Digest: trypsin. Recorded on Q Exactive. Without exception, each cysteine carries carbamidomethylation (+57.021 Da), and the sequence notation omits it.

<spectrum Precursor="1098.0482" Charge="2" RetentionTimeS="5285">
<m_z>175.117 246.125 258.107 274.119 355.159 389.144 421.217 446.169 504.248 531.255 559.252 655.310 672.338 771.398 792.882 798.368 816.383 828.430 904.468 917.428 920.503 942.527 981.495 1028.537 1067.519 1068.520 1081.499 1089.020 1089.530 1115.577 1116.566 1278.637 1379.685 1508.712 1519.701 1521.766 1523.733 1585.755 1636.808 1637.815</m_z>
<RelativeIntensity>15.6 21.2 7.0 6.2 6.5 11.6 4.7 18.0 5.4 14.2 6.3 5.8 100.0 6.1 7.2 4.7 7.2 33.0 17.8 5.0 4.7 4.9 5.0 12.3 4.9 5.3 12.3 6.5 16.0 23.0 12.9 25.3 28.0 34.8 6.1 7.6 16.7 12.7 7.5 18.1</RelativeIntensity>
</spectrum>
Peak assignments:
- 672.338: y7
- 1508.712: y15
- 828.430: y9
- 1379.685: y14
- 1278.637: y13
- 1115.577: y12
- 246.125: a2
- 446.169: b4
- 1523.733: b14
- 1089.530: parent-17(2+)
- 175.117: y1
- 531.255: a5
- 1028.537: y11
- 389.144: b3
- 1636.808: y16
- 816.383: b7
- 1089.020: parent-18(2+)
- 559.252: b5
- 274.119: b2
- 771.398: y8
- 655.310: y7-17
- 504.248: y5
- 917.428: b8
- 798.368: b7-18
Interpretation: CLN(deam)GLKETYSSLGVPASGNAR [99%]
Theoretical neutral mass: 2194.0688 Da
Precursor mass error: +5.9 ppm
Matched intensity: 76%
Bonds covered: 14 of 20
Measured neutral mass: 2194.082 Da
Stretches of unproven order: C1-L2, S11-L12, P15-A16, S17-A20